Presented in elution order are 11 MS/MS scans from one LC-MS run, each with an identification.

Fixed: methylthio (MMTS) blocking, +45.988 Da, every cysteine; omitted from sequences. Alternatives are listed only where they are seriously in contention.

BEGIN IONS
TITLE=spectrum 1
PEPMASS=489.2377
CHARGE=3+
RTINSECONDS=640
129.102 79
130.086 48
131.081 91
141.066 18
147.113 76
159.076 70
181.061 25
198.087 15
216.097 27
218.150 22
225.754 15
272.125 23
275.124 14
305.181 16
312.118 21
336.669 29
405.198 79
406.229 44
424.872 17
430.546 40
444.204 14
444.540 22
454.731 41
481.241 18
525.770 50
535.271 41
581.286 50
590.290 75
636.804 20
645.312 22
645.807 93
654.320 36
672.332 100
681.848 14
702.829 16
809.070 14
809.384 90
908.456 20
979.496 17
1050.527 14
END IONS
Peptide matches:
1) ASQEAAVHHETSAK (99%)
Modified residues: none | Neutral mass: 1464.691 Da | Residues whose order the peaks leave open: A1-S2
Fragment ions:
* 129.102 = y1-H2O
* 130.086 = y1-NH3
* 131.081 = a2
* 141.066 = b2-H2O
* 147.113 = y1
* 159.076 = b2
* 198.087 = internal SQ-H2O
* 216.097 = internal SQ
* 218.150 = y2
* 272.125 = internal EAA
* 275.124 = internal HH
* 305.181 = y3
* 336.669 = y6^2
* 405.198 = y7^2
* 406.229 = y4
* 454.731 = y8^2
* 481.241 = y9-H2O^2
* 525.770 = y10^2
* 535.271 = y5
* 581.286 = y11-H2O^2
* 590.290 = y11^2
* 645.312 = y12-H2O^2
* 645.807 = y12-NH3^2
* 654.320 = y12^2
* 672.332 = y6
* 809.384 = y7
* 908.456 = y8
* 979.496 = y9
* 1050.527 = y10

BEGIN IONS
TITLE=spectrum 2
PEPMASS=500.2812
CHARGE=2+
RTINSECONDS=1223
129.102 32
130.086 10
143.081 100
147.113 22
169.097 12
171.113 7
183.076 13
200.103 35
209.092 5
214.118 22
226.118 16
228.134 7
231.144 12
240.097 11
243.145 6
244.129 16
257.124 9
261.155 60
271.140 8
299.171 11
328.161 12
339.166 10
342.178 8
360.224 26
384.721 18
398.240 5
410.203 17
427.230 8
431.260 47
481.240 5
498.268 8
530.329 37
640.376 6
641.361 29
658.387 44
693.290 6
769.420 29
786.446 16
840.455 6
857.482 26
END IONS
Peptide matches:
1) AAAQQVAVNK (99%)
Modified residues: none | Neutral mass: 998.548 Da | Residues whose order the peaks leave open: none
Fragment ions:
* 129.102 = y1-H2O
* 130.086 = y1-NH3
* 143.081 = b2
* 147.113 = y1
* 171.113 = internal VA
* 200.103 = internal AQ
* 214.118 = b3
* 228.134 = internal QV
* 243.145 = y2-H2O
* 244.129 = y2-NH3
* 257.124 = internal QQ
* 261.155 = y2
* 271.140 = internal AAQ
* 299.171 = internal QVA
* 328.161 = internal AQQ
* 342.178 = b4
* 360.224 = y3
* 398.240 = internal QVAV
* 427.230 = internal AQQV
* 431.260 = y4
* 530.329 = y5
* 641.361 = y6-NH3
* 658.387 = y6
* 769.420 = y7-NH3
* 786.446 = y7
* 840.455 = y8-NH3
* 857.482 = y8

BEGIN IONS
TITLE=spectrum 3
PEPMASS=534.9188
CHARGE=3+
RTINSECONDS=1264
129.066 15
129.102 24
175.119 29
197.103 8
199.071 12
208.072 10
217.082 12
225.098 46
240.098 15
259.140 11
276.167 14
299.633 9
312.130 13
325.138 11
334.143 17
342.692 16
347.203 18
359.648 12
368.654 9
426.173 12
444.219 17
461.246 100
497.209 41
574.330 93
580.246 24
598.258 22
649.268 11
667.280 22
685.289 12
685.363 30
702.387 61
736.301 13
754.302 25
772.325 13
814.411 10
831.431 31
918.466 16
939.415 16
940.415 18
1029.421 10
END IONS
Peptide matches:
1) SHSGGATSSEQLNATR (99%)
Modified residues: none | Neutral mass: 1601.735 Da | Residues whose order the peaks leave open: S1-H2
Fragment ions:
* 129.066 = internal GA
* 175.119 = y1
* 197.103 = a2
* 199.071 = internal SE-H2O
* 217.082 = internal SE
* 225.098 = b2
* 259.140 = y2-NH3
* 276.167 = y2
* 299.633 = b7^2
* 312.130 = b3
* 334.143 = b8-H2O^2
* 342.692 = y6-H2O^2
* 347.203 = y3
* 426.173 = b5
* 444.219 = y4-NH3
* 461.246 = y4
* 497.209 = b6
* 574.330 = y5
* 580.246 = b7-H2O
* 598.258 = b7
* 667.280 = b8-H2O
* 685.289 = b8
* 685.363 = y6-NH3
* 702.387 = y6
* 772.325 = b9
* 814.411 = y7-NH3
* 831.431 = y7
* 918.466 = y8
* 1029.421 = b11

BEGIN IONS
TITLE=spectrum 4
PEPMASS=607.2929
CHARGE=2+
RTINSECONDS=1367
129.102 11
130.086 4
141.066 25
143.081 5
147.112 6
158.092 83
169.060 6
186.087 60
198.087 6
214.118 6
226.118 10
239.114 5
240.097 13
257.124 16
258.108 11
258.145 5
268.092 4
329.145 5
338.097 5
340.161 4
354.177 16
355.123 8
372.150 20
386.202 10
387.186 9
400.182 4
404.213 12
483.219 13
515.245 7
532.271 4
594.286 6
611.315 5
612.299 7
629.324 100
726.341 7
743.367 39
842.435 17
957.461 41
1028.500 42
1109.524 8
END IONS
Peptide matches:
1) NAADVNPQQEK (99%)
Modified residues: none | Neutral mass: 1212.571 Da | Residues whose order the peaks leave open: N1-A2, Q9-E10
Fragment ions:
* 129.102 = y1-H2O
* 130.086 = y1-NH3
* 143.081 = internal AA
* 147.112 = y1
* 158.092 = a2
* 169.060 = b2-NH3
* 186.087 = b2
* 214.118 = internal VN
* 226.118 = internal PQ
* 239.114 = b3-H2O
* 240.097 = b3-NH3
* 257.124 = b3
* 258.108 = internal QE
* 258.145 = y2-H2O
* 329.145 = internal DVN
* 340.161 = internal NPQ
* 354.177 = internal PQQ
* 355.123 = b4-NH3
* 372.150 = b4
* 386.202 = y3-H2O
* 387.186 = y3-NH3
* 400.182 = internal ADVN
* 404.213 = y3
* 483.219 = internal PQQE
* 515.245 = y4-NH3
* 532.271 = y4
* 611.315 = y5-H2O
* 612.299 = y5-NH3
* 629.324 = y5
* 726.341 = y6-NH3
* 743.367 = y6
* 842.435 = y7
* 957.461 = y8
* 1028.500 = y9

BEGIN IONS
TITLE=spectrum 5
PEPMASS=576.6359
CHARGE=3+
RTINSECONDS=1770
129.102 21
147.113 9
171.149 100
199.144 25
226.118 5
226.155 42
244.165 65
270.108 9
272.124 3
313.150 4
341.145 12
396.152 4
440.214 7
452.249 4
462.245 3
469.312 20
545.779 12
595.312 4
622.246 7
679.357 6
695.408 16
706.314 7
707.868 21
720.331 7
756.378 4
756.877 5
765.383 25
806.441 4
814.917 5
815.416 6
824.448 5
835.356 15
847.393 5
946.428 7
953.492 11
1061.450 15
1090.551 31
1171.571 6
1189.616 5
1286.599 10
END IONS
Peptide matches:
1) VVDGPAVHEEPEPKPK (99%)
Modified residues: none | Neutral mass: 1726.886 Da | Residues whose order the peaks leave open: P5-A6, P11-E12, P13-K14
Fragment ions:
* 129.102 = y1-H2O
* 147.113 = y1
* 171.149 = a2
* 199.144 = b2
* 226.118 = internal GPA
* 226.155 = y2-H2O
* 244.165 = y2
* 270.108 = internal DGP
* 272.124 = internal VDG
* 341.145 = internal DGPA
* 396.152 = internal HEE
* 452.249 = internal PEPK
* 469.312 = y4
* 545.779 = y9^2
* 595.312 = y10^2
* 679.357 = y12^2
* 695.408 = y6
* 707.868 = y13^2
* 756.378 = y14-H2O^2
* 756.877 = y14-H2O^2 iso1
* 765.383 = y14^2
* 806.441 = y7-H2O
* 814.917 = y15^2
* 815.416 = y15^2 iso1
* 824.448 = y7
* 953.492 = y8
* 1090.551 = y9
* 1189.616 = y10

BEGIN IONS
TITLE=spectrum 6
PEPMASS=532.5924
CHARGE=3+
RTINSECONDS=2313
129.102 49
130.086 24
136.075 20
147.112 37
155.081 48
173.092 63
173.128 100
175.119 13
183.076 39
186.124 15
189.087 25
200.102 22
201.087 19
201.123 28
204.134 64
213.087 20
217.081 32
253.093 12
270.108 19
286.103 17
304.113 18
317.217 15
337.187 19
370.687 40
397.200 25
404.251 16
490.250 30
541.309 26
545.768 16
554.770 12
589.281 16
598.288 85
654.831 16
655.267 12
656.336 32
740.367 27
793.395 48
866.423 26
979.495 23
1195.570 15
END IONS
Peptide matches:
1) EASLSESVHDHSLGK (99%)
Modified residues: none | Neutral mass: 1594.755 Da | Residues whose order the peaks leave open: E1-A2, S7-V8
Fragment ions:
* 129.102 = y1-H2O
* 130.086 = y1-NH3
* 147.112 = y1
* 173.092 = a2
* 173.128 = internal SL-CO
* 183.076 = b2-H2O
* 186.124 = y2-H2O
* 189.087 = internal SE-CO
* 201.087 = b2
* 201.123 = internal SL
* 204.134 = y2
* 217.081 = internal SE
* 253.093 = internal HD
* 270.108 = b3-H2O
* 286.103 = internal SES-H2O
* 304.113 = internal SES
* 317.217 = y3
* 397.200 = y7^2
* 404.251 = y4
* 490.250 = y9^2
* 541.309 = y5
* 545.768 = y10-H2O^2
* 554.770 = y10^2
* 589.281 = y11-H2O^2
* 598.288 = y11^2
* 654.831 = y12^2
* 656.336 = y6
* 793.395 = y7
* 979.495 = y9
* 1195.570 = y11

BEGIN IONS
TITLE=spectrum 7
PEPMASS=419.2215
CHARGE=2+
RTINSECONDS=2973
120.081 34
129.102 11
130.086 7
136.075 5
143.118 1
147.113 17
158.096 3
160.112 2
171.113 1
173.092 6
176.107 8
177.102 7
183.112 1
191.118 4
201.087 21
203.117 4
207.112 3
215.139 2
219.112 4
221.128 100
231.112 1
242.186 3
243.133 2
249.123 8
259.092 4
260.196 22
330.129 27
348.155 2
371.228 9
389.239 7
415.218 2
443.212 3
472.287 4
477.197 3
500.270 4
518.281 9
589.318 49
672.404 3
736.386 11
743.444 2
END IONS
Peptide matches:
1) TFAEELK (99%)
Modified residues: none | Neutral mass: 836.428 Da | Residues whose order the peaks leave open: none
Fragment ions:
* 120.081 = immonium F
* 129.102 = y1-H2O
* 130.086 = y1-NH3
* 147.113 = y1
* 173.092 = internal AE-CO
* 191.118 = internal FA-CO
* 201.087 = internal AE
* 215.139 = internal EL-CO
* 219.112 = internal FA
* 221.128 = a2
* 231.112 = b2-H2O
* 242.186 = y2-H2O
* 243.133 = internal EL
* 249.123 = b2
* 259.092 = internal EE
* 260.196 = y2
* 330.129 = internal AEE
* 348.155 = internal FAE
* 371.228 = y3-H2O
* 389.239 = y3
* 443.212 = internal AEEL
* 477.197 = internal FAEE
* 500.270 = y4-H2O
* 518.281 = y4
* 589.318 = y5
* 736.386 = y6

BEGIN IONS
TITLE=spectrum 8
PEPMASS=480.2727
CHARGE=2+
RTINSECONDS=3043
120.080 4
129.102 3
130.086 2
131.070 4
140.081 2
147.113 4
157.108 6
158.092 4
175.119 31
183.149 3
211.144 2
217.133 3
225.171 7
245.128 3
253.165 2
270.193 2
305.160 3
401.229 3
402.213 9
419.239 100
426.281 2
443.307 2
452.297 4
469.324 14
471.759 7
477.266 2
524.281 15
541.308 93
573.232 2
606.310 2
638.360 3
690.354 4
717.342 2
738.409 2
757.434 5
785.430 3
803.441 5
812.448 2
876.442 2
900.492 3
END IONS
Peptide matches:
1) RIVGDPFR (99%)
Modified residues: none | Neutral mass: 958.531 Da | Residues whose order the peaks leave open: V3-G4
Fragment ions:
* 120.080 = immonium F
* 157.108 = y1-H2O
* 158.092 = y1-NH3
* 175.119 = y1
* 217.133 = internal PF-CO
* 245.128 = internal PF
* 253.165 = b2-NH3
* 270.193 = b2
* 305.160 = y2-NH3
* 401.229 = y3-H2O
* 402.213 = y3-NH3
* 419.239 = y3
* 426.281 = b4
* 471.759 = p-NH3^2
* 524.281 = b5-NH3
* 541.308 = b5
* 638.360 = b6
* 690.354 = y6
* 757.434 = a7
* 785.430 = b7
* 803.441 = y7

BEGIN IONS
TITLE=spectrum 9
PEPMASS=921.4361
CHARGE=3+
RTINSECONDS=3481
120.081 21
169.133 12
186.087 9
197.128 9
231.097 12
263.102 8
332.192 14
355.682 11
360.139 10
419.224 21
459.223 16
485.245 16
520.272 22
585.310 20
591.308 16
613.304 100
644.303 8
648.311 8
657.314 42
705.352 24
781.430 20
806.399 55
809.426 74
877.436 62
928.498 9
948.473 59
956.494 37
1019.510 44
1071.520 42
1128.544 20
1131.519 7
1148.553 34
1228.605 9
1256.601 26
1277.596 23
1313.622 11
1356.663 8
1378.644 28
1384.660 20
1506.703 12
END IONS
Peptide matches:
1) RQAEGAPVFDGQGATEEAAATNATSGQK (99%)
Modified residues: none | Neutral mass: 2761.286 Da | Residues whose order the peaks leave open: R1-E4, G5-A6, G26-K28
Fragment ions:
* 120.081 = immonium F
* 169.133 = internal PV-CO
* 186.087 = internal GQ
* 197.128 = internal PV
* 231.097 = internal TE
* 263.102 = internal FD
* 332.192 = y3
* 355.682 = b7^2
* 360.139 = internal TEE
* 419.224 = y4
* 459.223 = internal PVFD
* 485.245 = b4
* 520.272 = y5
* 585.310 = a6
* 591.308 = y6
* 613.304 = b6
* 644.303 = internal PVFDGQ
* 648.311 = b13-H2O^2
* 657.314 = b13^2
* 705.352 = y7
* 781.430 = a8
* 806.399 = y8
* 809.426 = b8
* 877.436 = y9
* 928.498 = a9
* 948.473 = y10
* 956.494 = b9
* 1019.510 = y11
* 1071.520 = b10
* 1128.544 = b11
* 1131.519 = y12-NH3
* 1148.553 = y12
* 1228.605 = a12
* 1256.601 = b12
* 1277.596 = y13
* 1313.622 = b13
* 1356.663 = a14
* 1378.644 = y14
* 1384.660 = b14
* 1506.703 = y16

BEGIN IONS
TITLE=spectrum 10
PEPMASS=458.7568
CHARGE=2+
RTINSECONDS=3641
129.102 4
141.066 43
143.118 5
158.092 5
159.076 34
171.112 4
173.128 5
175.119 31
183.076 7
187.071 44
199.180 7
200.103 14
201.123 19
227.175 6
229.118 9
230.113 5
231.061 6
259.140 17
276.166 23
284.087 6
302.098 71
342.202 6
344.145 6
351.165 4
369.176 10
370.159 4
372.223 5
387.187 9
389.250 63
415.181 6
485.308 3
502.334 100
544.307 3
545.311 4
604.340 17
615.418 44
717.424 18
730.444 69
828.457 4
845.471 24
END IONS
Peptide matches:
1) ADDLLITR (99%)
Modified residues: none | Neutral mass: 915.499 Da | Residues whose order the peaks leave open: none
Fragment ions:
* 158.092 = y1-NH3
* 159.076 = a2
* 175.119 = y1
* 187.071 = b2
* 199.180 = internal LL-CO
* 201.123 = internal DL-CO
* 227.175 = internal LL
* 229.118 = internal DL
* 231.061 = internal DD
* 259.140 = y2-NH3
* 276.166 = y2
* 284.087 = b3-H2O
* 302.098 = b3
* 342.202 = internal DLL
* 344.145 = internal DDL
* 372.223 = y3-NH3
* 387.187 = a4
* 389.250 = y3
* 415.181 = b4
* 485.308 = y4-NH3
* 502.334 = y4
* 615.418 = y5
* 730.444 = y6
* 845.471 = y7

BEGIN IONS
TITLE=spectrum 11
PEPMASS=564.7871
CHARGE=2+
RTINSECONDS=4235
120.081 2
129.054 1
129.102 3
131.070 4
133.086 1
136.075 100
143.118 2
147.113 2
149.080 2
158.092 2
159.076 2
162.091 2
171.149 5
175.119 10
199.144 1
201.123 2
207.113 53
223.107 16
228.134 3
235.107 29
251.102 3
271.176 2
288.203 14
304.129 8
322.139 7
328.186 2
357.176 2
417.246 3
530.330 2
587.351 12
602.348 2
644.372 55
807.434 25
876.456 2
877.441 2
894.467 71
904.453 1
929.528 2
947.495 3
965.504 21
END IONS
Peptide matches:
1) YASYGGLELR (99%)
Modified residues: none | Neutral mass: 1127.560 Da | Residues whose order the peaks leave open: none
Fragment ions:
* 136.075 = immonium Y
* 158.092 = y1-NH3
* 159.076 = internal AS
* 175.119 = y1
* 207.113 = a2
* 223.107 = internal SY-CO
* 228.134 = internal GGL
* 235.107 = b2
* 251.102 = internal SY
* 271.176 = y2-NH3
* 288.203 = y2
* 304.129 = b3-H2O
* 322.139 = b3
* 357.176 = internal GGLE
* 417.246 = y3
* 530.330 = y4
* 587.351 = y5
* 644.372 = y6
* 807.434 = y7
* 876.456 = y8-H2O
* 877.441 = y8-NH3
* 894.467 = y8
* 947.495 = y9-H2O
* 965.504 = y9

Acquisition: The sample was obtained from Marchantia polymorpha. The peptides result from digestion with trypsin. Fragmentation: HCD; instrument: Orbitrap Exploris 480.